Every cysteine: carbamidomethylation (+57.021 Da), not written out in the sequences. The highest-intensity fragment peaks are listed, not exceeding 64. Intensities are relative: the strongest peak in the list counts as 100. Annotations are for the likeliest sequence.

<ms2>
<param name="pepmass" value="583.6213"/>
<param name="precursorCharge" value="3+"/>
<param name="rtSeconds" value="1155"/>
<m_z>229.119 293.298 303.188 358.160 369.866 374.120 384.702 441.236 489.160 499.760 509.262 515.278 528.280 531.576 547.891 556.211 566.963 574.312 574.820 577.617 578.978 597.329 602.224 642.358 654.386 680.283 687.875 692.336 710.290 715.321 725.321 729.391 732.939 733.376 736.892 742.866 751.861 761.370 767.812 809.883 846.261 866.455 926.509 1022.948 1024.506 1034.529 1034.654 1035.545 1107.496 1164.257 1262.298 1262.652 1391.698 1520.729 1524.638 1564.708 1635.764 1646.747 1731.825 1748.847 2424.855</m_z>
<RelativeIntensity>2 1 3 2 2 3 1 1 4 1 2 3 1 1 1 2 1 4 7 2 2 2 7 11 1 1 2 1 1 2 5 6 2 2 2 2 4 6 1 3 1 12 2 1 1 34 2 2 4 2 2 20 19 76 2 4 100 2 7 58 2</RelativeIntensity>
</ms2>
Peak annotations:
| m/z | ion |
|---|---|
| 642.358 | y5 |
| 729.391 | y6 |
| 866.455 | y7 |
| 1034.529 | y9 |
| 574.312 | y10++ |
| 1262.652 | y11 |
| 1391.698 | y12 |
| 1520.729 | y13 |
| 1635.764 | y14 |
| 229.119 | b2 |
| 358.160 | b3 |
| 602.224 | b5 |
| 715.321 | b6 |
| 1107.496 | b10 |
| 528.280 | y4-NH3 |
| 509.262 | y9-NH3++ |
| 751.861 | y13-H2O++ |
| 809.883 | y14-NH3++ |
| 577.617 | p-H2O+++ |
| 1748.847 | p |
| 374.120 | internal DEE |
Plausible peptides:
1. IDEEDIPAHSPIEQR - 99%
PTMs: none
Matched intensity: 81%
Cleavages seen: 9 of 14
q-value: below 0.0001
Neutral mass: 1747.842 Da

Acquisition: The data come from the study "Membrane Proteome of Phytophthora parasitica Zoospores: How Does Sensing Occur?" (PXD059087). This one is from Phytophthora nicotianae. Sample conditions: material: zoospore flagella membrane fraction; time: zoospore stage; medium: V8 liquid medium, then 2% water agar for 7 days, zoospores released in water; extract: membrane-enriched (Mem-PER), SDS-PAGE gel band in-gel tryptic digest. The peptides come from proteins digested with trypsin. Measurements were performed with timsTOF Pro as the instrument.